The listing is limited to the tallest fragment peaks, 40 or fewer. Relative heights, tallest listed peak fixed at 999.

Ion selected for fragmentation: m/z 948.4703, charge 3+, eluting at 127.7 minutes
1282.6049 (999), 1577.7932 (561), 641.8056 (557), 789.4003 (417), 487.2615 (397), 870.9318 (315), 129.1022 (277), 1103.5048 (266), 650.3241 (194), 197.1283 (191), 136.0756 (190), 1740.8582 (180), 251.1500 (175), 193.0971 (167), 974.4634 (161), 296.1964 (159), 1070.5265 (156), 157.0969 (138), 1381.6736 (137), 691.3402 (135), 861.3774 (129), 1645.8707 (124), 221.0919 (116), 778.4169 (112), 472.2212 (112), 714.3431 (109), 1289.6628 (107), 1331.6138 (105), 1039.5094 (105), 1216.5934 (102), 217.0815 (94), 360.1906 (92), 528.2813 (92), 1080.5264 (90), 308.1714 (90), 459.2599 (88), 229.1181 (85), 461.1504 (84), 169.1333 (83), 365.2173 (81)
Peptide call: GVLN(deam)GTAAAM(ox)TVYPVVPDYEKYPGTGR (leaning, 65%) or anything else (doubtful, 35%)
Matched peaks: y5 = 487.26, y6 = 650.32, y7 = 778.42, y9 = 1070.53, y11 = 1282.60, y11++ = 641.81, y12 = 1381.67, y12++ = 691.34, y14 = 1577.79, y14++ = 789.40, y15 = 1740.86, y15++ = 870.93, b2 = 157.10, a2 = 129.10, internal PV-CO = 169.13, internal PV = 197.13, internal LN(deam) = 229.12, internal PVV = 296.20, internal VYP = 360.19, internal VYPV = 459.26, Imm-Y = 136.08

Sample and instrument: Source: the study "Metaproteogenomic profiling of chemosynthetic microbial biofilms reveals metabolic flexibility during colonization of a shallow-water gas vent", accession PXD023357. Conditions of this sample: organism: microbial mat metagenome (Epsilon- and Gammaproteobacteria); material: filamentous microbial biofilm; setting: shallow-water marine gas vent, about 3 m depth; extract: total protein, Laemmli buffer and urea, in-gel trypsin digest; method: label-free nanoLC-MS/MS, C18, Q Exactive HF, data-dependent acquisition. Protease for the digest: trypsin.